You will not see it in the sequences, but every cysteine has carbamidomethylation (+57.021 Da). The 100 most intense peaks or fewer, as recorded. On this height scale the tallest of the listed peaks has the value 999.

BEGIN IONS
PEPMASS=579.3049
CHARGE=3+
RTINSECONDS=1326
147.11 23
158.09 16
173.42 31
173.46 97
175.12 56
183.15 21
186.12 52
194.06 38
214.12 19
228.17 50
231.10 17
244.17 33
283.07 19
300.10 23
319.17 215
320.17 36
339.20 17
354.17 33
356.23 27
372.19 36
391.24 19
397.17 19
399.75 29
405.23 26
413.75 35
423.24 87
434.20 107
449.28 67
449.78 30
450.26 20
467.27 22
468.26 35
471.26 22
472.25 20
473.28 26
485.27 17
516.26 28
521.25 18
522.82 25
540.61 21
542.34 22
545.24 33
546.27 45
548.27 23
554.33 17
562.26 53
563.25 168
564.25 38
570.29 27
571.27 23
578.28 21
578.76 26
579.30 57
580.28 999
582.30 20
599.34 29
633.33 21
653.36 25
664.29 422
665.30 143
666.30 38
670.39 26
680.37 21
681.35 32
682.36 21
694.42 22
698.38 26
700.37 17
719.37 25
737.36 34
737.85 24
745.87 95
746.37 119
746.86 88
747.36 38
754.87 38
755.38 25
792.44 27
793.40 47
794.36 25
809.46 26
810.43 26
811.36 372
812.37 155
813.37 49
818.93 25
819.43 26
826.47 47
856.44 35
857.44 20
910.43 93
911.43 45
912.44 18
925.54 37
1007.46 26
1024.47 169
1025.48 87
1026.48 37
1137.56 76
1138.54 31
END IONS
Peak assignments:
664.29: y6
811.36: y7
319.17: y3
1024.47: y9
563.25: y5
812.37: y7 M+1
665.30: y6 M+1
746.37: y13-NH3++
434.20: y4
745.87: y13-H2O++
910.43: y8
746.86: y13-NH3++ M+1
1025.48: y9 M+1
1137.56: y10
175.12: y1
186.12: internal-NV-CO
228.17: b2
813.37: y7 M+2
826.47: b7
911.43: y8 M+1
754.87: y13++
666.30: y6 M+2
564.25: y5 M+1
1026.48: y9 M+2
925.54: b8
320.17: y3 M+1
413.75: b7++
545.24: y5-H2O
356.23: b3
405.23: b7-NH3++
819.43: y14++ M+1
809.46: b7-NH3
1007.46: y9-NH3
818.93: y14++
471.26: b4
633.33: y11++
214.12: internal-NV
397.17: y7-H2O++
912.44: y8 M+2
700.37: b12-H2O++
485.27: internal-QDKI
158.09: y1-NH3
Likeliest peptide: VKQDKINVFTEDGSR
Confidence in the match: 99%
Modifications: none
Elemental formula: C74H122N22O26
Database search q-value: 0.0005
Protein match: Fe(3+) ions import ATP-binding protein FbpC (fbpC, Q8RGC8)
Organism: Fusobacterium nucleatum
Stretches of unproven order: G13-S14

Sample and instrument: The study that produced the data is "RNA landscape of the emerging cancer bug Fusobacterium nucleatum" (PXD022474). The biological material was derived from Fusobacterium nucleatum subsp. nucleatum ATCC 23726. The sample: strain: ATCC 23726. Proteolysis was carried out with trypsin. Fragmentation by HCD; spectra measured on Orbitrap Fusion.